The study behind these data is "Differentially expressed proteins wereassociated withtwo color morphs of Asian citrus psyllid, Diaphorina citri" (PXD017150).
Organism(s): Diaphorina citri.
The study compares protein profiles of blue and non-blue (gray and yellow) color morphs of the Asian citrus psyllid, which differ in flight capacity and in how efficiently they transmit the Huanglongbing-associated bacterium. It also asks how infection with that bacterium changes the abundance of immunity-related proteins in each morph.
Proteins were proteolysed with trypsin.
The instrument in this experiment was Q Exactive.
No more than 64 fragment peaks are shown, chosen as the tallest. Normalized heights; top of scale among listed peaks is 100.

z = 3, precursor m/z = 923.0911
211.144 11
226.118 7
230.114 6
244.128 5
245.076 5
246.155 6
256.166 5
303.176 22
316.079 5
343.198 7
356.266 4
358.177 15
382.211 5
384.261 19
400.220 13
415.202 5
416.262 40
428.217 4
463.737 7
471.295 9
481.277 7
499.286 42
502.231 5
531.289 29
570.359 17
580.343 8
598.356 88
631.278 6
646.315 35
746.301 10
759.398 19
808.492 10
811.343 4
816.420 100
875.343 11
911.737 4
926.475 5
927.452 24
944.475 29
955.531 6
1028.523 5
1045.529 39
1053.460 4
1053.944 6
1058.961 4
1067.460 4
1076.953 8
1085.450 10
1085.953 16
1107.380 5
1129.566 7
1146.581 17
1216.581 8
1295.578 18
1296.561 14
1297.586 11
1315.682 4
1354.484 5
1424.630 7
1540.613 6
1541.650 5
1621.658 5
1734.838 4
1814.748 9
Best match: VDKGVVPLM[+15.9949]GSEDEC[+45.9877]TTQGLDDLGAR, confident, 99%
Mods: oxidation on M9 and methylthio (MMTS) blocking on C15 | Monoisotopic mass: 2766.2510 Da | Precursor error: +0.2 ppm | Matched intensity: 84% | Backbone bonds with an ion: 18 of 25 | Protein match: Fructose-bisphosphate aldolase (LOC103518844, A0A1S3DJC1) | Residues: 80-105 | Taxon: Diaphorina citri | Neutral mass: 2766.251 Da
Interpreted peaks:
m/z 211.144: PL internal
m/z 230.114: TQ internal
m/z 244.128: DK internal
m/z 245.076: ED internal
m/z 246.155: y2
m/z 256.166: GVV internal
m/z 303.176: y3
m/z 343.198: b3
m/z 358.177: PLM[+15.9949] internal
m/z 382.211: b4-H2O
m/z 384.261: KGVV internal
m/z 400.220: b4
m/z 415.202: PLM[+15.9949]G internal
m/z 416.262: y4
m/z 463.737: y9-H2O++
m/z 471.295: a5
m/z 481.277: b5-H2O
m/z 499.286: b5
m/z 502.231: PLM[+15.9949]GS internal
m/z 531.289: y5
m/z 570.359: a6
m/z 580.343: b6-H2O
m/z 598.356: b6
m/z 631.278: PLM[+15.9949]GSE internal
m/z 646.315: y6
m/z 759.398: y7
m/z 808.492: b8
m/z 811.343: b15++
m/z 816.420: y8
m/z 926.475: y9-H2O
m/z 927.452: y9-NH3
m/z 944.475: y9
m/z 955.531: b9
m/z 1045.529: y10
m/z 1053.460: y20-CH4SO++
m/z 1076.953: y20-NH3++
m/z 1085.450: y20++
m/z 1085.953: y20++ M+1
m/z 1129.566: y11-NH3
m/z 1146.581: y11
m/z 1295.578: y12
m/z 1424.630: y13